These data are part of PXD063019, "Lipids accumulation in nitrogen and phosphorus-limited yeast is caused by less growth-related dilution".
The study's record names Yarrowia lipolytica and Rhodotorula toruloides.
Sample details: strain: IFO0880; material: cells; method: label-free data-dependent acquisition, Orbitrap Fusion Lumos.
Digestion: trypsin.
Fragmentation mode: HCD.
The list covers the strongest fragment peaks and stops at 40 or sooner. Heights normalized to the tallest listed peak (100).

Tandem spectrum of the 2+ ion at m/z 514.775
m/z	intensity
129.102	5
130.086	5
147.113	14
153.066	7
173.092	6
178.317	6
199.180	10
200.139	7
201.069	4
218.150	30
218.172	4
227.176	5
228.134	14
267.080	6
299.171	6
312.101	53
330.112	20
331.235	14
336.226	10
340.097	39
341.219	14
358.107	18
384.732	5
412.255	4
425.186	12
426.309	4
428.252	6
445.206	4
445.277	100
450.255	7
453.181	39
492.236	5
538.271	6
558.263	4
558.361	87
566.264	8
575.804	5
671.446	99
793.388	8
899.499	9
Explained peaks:
- 129.10: y1-H2O
- 130.09: y1-NH3
- 147.11: y1
- 199.18: internal LI-CO
- 200.14: y2-H2O
- 218.15: y2
- 227.18: internal LI
- 228.13: internal IN
- 299.17: internal NIA
- 330.11: a2
- 331.24: y3
- 336.23: y6^2
- 340.10: b2-H2O
- 341.22: internal LIN
- 358.11: b2
- 412.26: internal INIA
- 428.25: y4-NH3
- 445.28: y4
- 450.26: y7^2
- 453.18: b3-H2O
- 558.36: y5
- 566.26: b4-H2O
- 671.45: y6
- 793.39: b6-H2O
- 899.50: y7
Top hit: EC(nem)LINIAK (confident)
Monoisotopic mass: 1027.5372 Da
Bonds covered: 7 of 7
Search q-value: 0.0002
Residues the ladder does not order: none